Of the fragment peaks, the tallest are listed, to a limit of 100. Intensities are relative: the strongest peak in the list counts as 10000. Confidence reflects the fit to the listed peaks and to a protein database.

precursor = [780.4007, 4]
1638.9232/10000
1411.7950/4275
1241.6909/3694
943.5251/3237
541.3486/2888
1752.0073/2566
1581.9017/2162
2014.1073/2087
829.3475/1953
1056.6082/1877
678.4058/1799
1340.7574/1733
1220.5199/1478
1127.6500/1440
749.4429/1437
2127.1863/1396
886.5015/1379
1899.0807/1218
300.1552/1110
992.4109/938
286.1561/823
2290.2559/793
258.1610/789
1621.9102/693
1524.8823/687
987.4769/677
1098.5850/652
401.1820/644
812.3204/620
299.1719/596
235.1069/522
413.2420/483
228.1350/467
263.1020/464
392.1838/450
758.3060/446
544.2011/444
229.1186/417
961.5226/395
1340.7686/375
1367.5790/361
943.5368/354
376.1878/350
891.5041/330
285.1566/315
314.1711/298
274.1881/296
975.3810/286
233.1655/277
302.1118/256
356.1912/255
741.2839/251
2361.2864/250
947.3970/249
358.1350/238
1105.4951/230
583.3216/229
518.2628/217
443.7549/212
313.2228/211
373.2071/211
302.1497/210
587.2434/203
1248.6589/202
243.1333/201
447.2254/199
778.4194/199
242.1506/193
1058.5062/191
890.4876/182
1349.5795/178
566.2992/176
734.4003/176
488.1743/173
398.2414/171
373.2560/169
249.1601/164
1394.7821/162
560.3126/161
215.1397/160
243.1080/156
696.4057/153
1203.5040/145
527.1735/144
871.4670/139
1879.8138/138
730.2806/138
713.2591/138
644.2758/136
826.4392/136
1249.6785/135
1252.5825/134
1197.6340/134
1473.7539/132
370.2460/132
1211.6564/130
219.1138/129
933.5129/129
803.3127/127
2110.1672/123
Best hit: VWDADGNAYLDFLGGIAVNALGHAHPAVVR
Confidence: 99%
Modified residues: none; Formula: C142H212N40O40; Calculated mass: 3117.5785 Da; Precursor mass error: -1.5 ppm; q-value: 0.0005; Taxon: Streptomyces rimosus
Peak labels:
228.1350 int. LGG
229.1186 int. LD
235.1069 int. AY
242.1506 int. GIA
243.1080 int. GNA
258.1610 a2
263.1020 int. DF
274.1881 y2
285.1566 int. AVN
286.1561 b2
299.1719 int. NAL
302.1118 int. WD
356.1912 int. AVNA
358.1350 int. ADGN
373.2560 y3
376.1878 int. LDF
392.1838 int. YLD
398.2414 int. IAVN
401.1820 b3
443.7549 y8^2
541.3486 y5
587.2434 b5
644.2758 b6
678.4058 y6
741.2839 b7-NH3
749.4429 y7
758.3060 b7
812.3204 b8-NH3
829.3475 b8
886.5015 y8
943.5251 y9
975.3810 b9-NH3
992.4109 b9
1056.6082 y10
1105.4951 b10
1127.6500 y11
1203.5040 b11-NH3
1220.5199 b11
1241.6909 y12
1340.7574 y13
1349.5795 b12-H2O
1367.5790 b12
1394.7821 y14-NH3
1411.7950 y14
1524.8823 y15
1581.9017 y16
1621.9102 y17-NH3
1638.9232 y17
1752.0073 y18
1899.0807 y19
2014.1073 y20
2110.1672 y21-NH3
2127.1863 y21
2290.2559 y22
2361.2864 y23

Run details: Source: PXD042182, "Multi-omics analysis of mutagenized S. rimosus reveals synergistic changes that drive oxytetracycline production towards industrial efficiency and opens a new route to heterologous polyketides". The sample was taken from Streptomyces rimosus subsp. rimosus. Sample conditions: material: cells. Proteins were cut into peptides with trypsin. Note that the instrument was Q Exactive HF. The peak lists were processed by MaxQuant, which moves fragments of known charge to their 1+ m/z.